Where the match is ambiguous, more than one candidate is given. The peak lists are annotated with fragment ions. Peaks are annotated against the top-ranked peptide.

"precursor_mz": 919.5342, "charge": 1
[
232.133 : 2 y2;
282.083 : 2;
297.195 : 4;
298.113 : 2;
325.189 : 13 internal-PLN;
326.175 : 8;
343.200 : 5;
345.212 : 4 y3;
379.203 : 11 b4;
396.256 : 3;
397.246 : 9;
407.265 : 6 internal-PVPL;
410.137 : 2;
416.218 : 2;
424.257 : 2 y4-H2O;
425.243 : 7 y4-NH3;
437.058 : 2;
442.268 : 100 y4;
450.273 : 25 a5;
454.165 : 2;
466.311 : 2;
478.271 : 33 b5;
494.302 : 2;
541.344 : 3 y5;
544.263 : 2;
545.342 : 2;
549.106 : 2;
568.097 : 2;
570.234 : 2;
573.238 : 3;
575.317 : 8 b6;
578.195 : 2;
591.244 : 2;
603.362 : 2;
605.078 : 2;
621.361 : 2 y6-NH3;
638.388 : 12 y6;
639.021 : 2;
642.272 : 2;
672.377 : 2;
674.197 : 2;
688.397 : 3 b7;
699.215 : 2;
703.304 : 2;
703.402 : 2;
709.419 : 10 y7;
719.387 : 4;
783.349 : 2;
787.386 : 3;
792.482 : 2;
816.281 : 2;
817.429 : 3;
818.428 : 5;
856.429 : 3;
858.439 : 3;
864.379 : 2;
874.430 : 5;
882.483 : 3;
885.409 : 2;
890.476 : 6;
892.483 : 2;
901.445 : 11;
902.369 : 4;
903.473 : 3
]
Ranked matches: {"[Gln->pyro-Glu]-QVAPVPLNV": "secure, 99%"}
Mass error: +10.3 ppm; Explained intensity: 63%; Order not shown by the fragments: Q1-V2, N8-V9

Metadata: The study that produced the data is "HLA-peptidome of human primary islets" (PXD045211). The sample comes from Homo sapiens. The sample: material: pancreatic islets; clinical group: non-diabetic donor; treatment: none (untreated); extract: HLA class I-bound peptides (W6/32 immunoprecipitation). Digestion enzyme: none used. Acquisition instrument: timsTOF SCP.